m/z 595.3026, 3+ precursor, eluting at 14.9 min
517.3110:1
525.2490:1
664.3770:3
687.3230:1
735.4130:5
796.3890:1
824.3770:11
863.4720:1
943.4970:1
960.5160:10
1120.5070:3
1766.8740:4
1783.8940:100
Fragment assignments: 517.3110 (y5+); 525.2490 (b8++); 664.3770 (y6+); 687.3230 (b5+); 735.4130 (y7+); 796.3890 (b14-H2O++); 824.3770 (b6+); 863.4720 (y8+); 943.4970 (y9-NH3+); 960.5160 (y9+); 1783.8940 (precursor+)
Best candidate: TW(+31.99)RPNHPQAFVGSVR
Chance of being right: 0.35
Not ruled out: none in contention
Precursor neutral mass: 1782.886 Da

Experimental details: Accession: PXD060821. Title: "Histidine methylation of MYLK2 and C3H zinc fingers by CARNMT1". The study's record names Caenorhabditis elegans and Homo sapiens. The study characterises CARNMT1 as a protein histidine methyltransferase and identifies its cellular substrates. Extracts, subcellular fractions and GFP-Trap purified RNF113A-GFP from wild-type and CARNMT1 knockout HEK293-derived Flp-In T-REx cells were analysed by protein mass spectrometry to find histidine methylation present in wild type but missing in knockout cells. Sample conditions: strain: Flp-In T-REx 293 (HEK293-derived). Cleavage enzyme: trypsin. Data were collected on timsTOF Pro.